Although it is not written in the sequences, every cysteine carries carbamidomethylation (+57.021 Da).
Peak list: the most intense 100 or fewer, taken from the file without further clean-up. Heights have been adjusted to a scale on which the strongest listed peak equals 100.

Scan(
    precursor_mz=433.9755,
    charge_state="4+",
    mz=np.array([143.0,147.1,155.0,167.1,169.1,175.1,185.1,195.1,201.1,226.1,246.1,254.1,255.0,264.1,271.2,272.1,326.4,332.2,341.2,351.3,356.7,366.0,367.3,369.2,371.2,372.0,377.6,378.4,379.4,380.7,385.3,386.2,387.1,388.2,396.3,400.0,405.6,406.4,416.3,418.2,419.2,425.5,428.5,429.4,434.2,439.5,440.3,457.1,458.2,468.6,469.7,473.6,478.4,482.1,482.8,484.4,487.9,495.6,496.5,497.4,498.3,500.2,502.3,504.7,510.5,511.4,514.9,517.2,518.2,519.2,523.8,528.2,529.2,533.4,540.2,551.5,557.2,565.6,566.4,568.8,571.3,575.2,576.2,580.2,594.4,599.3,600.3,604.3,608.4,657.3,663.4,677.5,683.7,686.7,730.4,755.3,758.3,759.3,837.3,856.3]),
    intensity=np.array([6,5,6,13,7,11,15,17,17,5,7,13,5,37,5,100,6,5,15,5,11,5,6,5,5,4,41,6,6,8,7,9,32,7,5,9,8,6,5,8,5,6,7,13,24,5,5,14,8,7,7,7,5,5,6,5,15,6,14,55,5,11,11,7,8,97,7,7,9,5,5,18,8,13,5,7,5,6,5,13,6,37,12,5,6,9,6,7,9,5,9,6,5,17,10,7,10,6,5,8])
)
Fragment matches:
y1 185.1
y2 272.1
y3 387.1
y4 518.2
y5 575.2
y6 2+ 356.7
y8 856.3
y13 2+ 686.7
b2 264.1
b10 2+ 511.4
b12 2+ 608.4
y1-H2O 167.1
y2-H2O 254.1
y5-H2O 557.2
b2-H2O 246.1
b6-H2O 663.4
b10-H2O 2+ 502.3
b12-H2O 2+ 599.3
b6 2+ or b10 3+ 341.2
y3 isotope 388.2
y5 isotope 576.2
Ranking:
1) PR(+10)PPGR(+10)PVSGHGMDSR(+10) - high
Mods: a heavy SILAC label on R2, a heavy SILAC label on R6 and a heavy SILAC label on R16
Formula: C52[13C]18H115N15[15N]12O21S
Theoretical neutral mass: 1731.8730 Da
Share of listed intensity explained: 41%
From protein: Dual specificity mitogen-activated protein kinase kinase 2 (MAP2K2, P36507)
Location: 298-313
Observed mass: 1731.873 Da
Order not fixed by the main ion series: P1-R2, P4-V8, S9-G10

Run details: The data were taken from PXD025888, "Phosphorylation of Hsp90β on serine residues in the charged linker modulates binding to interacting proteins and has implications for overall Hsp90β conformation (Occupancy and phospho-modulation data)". Origin (species): Homo sapiens. For these measurements the instrument was Orbitrap Fusion. Fragments were measured at unit resolution, so match them within 0.5 m/z.